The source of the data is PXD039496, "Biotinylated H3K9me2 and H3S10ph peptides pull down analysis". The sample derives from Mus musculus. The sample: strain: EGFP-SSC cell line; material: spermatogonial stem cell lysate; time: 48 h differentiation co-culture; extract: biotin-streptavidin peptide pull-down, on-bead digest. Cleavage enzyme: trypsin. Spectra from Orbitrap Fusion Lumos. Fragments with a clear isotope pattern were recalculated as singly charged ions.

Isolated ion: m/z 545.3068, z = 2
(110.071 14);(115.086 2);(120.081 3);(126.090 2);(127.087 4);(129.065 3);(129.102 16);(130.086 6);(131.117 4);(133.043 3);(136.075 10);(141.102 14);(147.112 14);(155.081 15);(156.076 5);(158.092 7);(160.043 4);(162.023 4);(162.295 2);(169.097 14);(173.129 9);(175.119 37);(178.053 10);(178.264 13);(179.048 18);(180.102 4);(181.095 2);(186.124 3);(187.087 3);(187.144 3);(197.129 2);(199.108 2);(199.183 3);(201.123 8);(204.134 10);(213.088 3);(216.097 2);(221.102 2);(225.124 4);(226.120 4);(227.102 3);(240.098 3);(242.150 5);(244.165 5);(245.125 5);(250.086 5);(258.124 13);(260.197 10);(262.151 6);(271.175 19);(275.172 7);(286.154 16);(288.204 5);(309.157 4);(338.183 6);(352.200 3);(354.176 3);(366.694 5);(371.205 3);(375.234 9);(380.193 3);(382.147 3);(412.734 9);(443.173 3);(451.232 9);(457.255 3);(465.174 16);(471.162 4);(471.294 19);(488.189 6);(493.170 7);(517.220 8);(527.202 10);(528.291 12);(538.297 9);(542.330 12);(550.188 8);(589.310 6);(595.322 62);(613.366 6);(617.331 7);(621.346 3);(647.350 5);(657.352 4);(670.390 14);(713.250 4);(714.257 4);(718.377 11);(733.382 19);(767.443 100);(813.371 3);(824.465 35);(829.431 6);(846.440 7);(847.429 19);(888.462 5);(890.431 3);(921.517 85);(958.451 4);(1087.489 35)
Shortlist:
- PAPGPGAAPVAGK 99%
Molecular formula: C49H80N14O14 | Calculated mass: 1088.5978 Da | Share of listed intensity explained: 38% | Bond coverage: 10 of 12 | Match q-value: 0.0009 | Precursor neutral mass: 1088.599 Da | Order not shown by the fragments: P1-A2, P9-V10
Annotated peaks:
y1-H2O 129.102
y1-NH3 130.086
a2 141.102
y1 147.112
b2 169.097
y2-H2O 186.124
y2 204.134
internal-APG 226.120
y3 275.172
internal-PGPG 309.157
internal-PGPGA 380.193
y10²⁺ 412.734
internal-PGPGAA 451.232
y5 471.294
y6 542.330
y7 613.366
y8 670.390
y9 767.443
y10 824.465
y11 921.517